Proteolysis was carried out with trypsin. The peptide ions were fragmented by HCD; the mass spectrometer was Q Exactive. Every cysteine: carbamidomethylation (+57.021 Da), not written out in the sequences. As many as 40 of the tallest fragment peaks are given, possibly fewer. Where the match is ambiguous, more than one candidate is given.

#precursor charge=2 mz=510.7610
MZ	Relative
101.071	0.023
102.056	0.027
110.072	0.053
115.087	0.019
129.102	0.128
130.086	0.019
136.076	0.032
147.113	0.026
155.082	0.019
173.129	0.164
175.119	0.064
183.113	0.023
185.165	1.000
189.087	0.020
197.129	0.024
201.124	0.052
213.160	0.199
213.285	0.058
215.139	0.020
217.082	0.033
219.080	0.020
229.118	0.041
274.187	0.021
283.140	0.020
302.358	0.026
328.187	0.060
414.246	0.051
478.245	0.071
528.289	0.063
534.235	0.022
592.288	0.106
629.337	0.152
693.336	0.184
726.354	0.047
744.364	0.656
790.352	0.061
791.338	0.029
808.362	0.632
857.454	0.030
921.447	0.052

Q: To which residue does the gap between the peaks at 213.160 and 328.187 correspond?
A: Taking the difference yields 115.027, in agreement with aspartate (D), residue mass 115.027.

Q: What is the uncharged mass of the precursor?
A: It comes to 1019.507 Da, via (m/z − 1.00728) × 2.

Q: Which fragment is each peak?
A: 175.12 [y1], 185.17 [a2], 189.09 [internal-DT-CO], 201.12 [internal-ID-CO], 213.16 [b2], 217.08 [internal-DT], 229.12 [internal-ID], 274.19 [y2], 328.19 [b3], 414.25 [y4-CH4SO], 478.25 [y4], 528.29 [y5-CH4SO], 592.29 [y5], 629.34 [y6-CH4SO], 693.34 [y6], 744.36 [y7-CH4SO], 790.35 [y7-H2O], 791.34 [y7-NH3], 808.36 [y7], 857.45 [y8-CH4SO], 921.45 [y8]

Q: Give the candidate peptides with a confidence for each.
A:
#1 VIDTNGM(ox)VR (0.99)

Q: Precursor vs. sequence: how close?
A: Theoretical m/z 510.7608; mass error +0.5 ppm.

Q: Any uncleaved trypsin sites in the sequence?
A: No site was missed.